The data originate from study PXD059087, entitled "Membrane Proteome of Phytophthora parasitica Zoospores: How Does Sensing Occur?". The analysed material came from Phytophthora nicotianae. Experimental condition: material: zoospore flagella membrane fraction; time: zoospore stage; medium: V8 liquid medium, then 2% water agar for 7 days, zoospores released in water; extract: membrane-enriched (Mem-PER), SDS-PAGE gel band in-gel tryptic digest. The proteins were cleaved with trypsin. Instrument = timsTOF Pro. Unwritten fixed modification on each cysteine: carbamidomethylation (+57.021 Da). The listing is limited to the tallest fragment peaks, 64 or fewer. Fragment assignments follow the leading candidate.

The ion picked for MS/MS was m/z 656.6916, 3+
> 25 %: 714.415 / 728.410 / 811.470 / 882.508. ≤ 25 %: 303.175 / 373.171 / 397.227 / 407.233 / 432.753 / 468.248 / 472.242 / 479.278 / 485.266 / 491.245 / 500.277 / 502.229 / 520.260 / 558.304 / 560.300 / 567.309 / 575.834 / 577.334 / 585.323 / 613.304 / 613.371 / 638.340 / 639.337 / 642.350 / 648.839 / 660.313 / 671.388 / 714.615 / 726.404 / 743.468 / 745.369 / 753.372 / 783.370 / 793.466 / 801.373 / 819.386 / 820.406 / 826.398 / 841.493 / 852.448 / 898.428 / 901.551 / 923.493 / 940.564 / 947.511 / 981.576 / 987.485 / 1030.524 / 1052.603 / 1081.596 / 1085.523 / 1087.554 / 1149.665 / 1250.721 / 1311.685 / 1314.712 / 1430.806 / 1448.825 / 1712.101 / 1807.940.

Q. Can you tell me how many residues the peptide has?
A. 19 residues long.

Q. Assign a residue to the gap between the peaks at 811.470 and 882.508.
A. Between the peaks lies a gap of 71.038, matching alanine (A), for which the residue mass is 71.037.

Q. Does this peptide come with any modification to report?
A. None.

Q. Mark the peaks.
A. {"811.470": "y7", "882.508": "y8", "714.415": "y6", "613.371": "y5", "987.485": "b10", "1448.825": "y14", "500.277": "y4", "1149.665": "y11", "1430.806": "y14-H2O", "397.227": "y7-H2O++", "801.373": "b8-H2O", "819.386": "b8", "1052.603": "y10", "981.576": "y9", "468.248": "internal-PTTPA", "898.428": "b9-H2O", "502.229": "b5-H2O", "793.466": "y7-H2O", "432.753": "y8-H2O++", "1250.721": "y12"}

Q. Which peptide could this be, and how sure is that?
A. SFGDLPTTPAVAPTLEPVR
Confidence: confident
Alternatives: n/a

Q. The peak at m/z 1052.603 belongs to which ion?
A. m/z 1052.603 corresponds to y10, i.e. the last 10 residues (AVAPTLEPVR), charge 1+.

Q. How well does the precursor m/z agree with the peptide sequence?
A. Calc. m/z 656.6861, error +8.4 ppm.